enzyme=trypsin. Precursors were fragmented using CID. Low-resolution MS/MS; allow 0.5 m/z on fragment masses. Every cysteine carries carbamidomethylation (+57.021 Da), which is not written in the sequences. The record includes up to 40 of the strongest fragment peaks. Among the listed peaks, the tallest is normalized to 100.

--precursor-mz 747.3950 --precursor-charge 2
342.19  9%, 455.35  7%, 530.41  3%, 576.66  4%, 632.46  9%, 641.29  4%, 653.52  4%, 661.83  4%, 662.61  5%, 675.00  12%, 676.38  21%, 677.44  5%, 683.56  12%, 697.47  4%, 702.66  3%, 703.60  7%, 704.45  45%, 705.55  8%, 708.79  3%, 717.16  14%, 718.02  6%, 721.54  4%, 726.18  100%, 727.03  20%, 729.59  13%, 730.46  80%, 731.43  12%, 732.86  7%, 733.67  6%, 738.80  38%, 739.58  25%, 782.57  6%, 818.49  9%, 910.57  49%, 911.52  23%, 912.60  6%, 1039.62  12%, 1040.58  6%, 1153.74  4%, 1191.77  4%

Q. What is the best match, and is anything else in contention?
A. {"(carb)-GIQLEPHPFERK": "high, 85%", "anything else": "very low, 15%"}

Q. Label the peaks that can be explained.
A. 910.57 -> y(7); 738.80 -> precursor-H2O^2+; 911.52 -> y(7) isotope; 676.38 -> y(5); 1039.62 -> y(8); 342.19 -> b(3); 818.49 -> b(7); 455.35 -> b(4); 1040.58 -> y(8) isotope; 677.44 -> y(5) isotope; 1191.77 -> b(10); 697.47 -> y(11)^2+; 653.52 -> a(6)

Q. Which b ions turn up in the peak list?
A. b3, b4, b7 and b10.

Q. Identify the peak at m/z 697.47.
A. The peak at m/z 697.47 belongs to y(11)^2+, i.e. the last 11 residues (IQLEPHPFERK), charge 2+.

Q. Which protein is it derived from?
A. Surfactin synthase subunit 1 (srfAA, P27206), residues 2450 to 2461.

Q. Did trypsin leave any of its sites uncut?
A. Yes; the enzyme missed 1, after R11.